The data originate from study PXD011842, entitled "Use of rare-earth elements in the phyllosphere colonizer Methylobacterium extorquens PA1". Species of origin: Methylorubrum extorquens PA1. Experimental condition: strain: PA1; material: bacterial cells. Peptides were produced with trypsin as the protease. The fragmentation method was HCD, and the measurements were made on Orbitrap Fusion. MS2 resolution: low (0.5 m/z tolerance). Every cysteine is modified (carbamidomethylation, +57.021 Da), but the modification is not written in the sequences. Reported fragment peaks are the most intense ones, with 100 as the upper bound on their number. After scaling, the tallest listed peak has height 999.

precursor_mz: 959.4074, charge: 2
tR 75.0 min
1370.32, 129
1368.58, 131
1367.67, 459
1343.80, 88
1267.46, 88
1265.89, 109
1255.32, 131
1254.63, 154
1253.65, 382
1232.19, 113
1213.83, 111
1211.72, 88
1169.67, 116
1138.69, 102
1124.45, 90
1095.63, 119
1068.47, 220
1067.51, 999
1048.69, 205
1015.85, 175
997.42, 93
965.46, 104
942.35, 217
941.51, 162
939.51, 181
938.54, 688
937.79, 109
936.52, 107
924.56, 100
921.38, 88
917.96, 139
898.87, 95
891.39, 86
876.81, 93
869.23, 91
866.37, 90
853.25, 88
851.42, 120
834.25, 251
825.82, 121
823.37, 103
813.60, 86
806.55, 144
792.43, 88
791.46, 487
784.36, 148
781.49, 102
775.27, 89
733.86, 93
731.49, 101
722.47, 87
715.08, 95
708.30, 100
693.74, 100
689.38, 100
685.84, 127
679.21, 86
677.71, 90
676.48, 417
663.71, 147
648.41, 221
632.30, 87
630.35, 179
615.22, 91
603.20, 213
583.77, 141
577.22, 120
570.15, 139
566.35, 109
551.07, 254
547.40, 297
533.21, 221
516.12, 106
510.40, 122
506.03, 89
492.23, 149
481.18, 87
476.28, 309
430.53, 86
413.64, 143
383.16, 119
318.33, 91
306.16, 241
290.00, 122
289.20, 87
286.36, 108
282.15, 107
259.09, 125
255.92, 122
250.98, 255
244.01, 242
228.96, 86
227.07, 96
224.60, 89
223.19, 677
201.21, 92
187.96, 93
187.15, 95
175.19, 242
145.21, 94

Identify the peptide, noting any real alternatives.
{"SYGNENWEFDEAGLMR": "99%"}

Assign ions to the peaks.
y1 175.19, a2 223.19, y2-NH3 289.20, y2 306.16, y4 476.28, b5-H2O 533.21, y5 547.40, y6 676.48, y7 791.46, y7 M+1 792.43, a7 823.37, b7 851.42, y8 938.54, y8 M+1 939.51, y9 1067.51, y9 M+1 1068.47, y10 1253.65, y10 M+1 1254.63, y11 1367.67, y11 M+1 1368.58

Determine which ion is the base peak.
You are looking at y9 at m/z 1067.51, which corresponds to the last 9 residues (EFDEAGLMR), charge 1+.

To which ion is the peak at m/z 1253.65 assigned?
Ion y10 is the peak at m/z 1253.65: the last 10 residues (WEFDEAGLMR), charge 1+.

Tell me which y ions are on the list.
y1, y2, y4, y5, y6, y7, y8, y9, y10 and y11.

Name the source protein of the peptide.
Nuclear transport factor 2 family protein (KEC54_17210, A0AAX3WB16), residues 102 to 117; it is shared, with other genes numbering 2.